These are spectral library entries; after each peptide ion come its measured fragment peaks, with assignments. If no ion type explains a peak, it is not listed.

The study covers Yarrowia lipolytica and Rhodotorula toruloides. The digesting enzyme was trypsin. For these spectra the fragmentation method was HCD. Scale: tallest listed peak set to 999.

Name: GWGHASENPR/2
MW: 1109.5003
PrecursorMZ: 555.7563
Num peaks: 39
110.070 141 imm H
167.092 116 GH-CO internal
175.118 32 y1+
181.109 11 HA-CO internal
195.087 172 GH internal
209.102 40 HA internal
216.112 147 a2+
244.107 143 b2+
255.144 89 y2-NH3+
266.124 56 GHA internal
272.170 121 y2+
301.128 24 b3+
369.187 21 y3-NH3+
381.167 14 WGH internal
386.213 115 y3+
396.690 19 y7-H2O++
405.695 679 y7++
410.192 197 a4+
425.199 47 y8-H2O++
434.206 853 y8++
438.187 197 b4+
481.229 96 a5+
509.224 186 b5+
515.256 80 y4+
518.731 39 y9-NH3++
527.245 158 y9++
546.751 249 prec-H2O++
547.246 22 prec-NH3++
578.241 16 b6-H2O+
596.254 52 b6+
602.288 574 y5+
655.312 22 y6-H2O+
673.325 999 y6+
707.289 18 b7-H2O+
725.300 52 b7+
810.383 165 y7+
821.329 23 b8-H2O+
839.341 75 b8+
867.403 526 y8+
ID confidence: 99%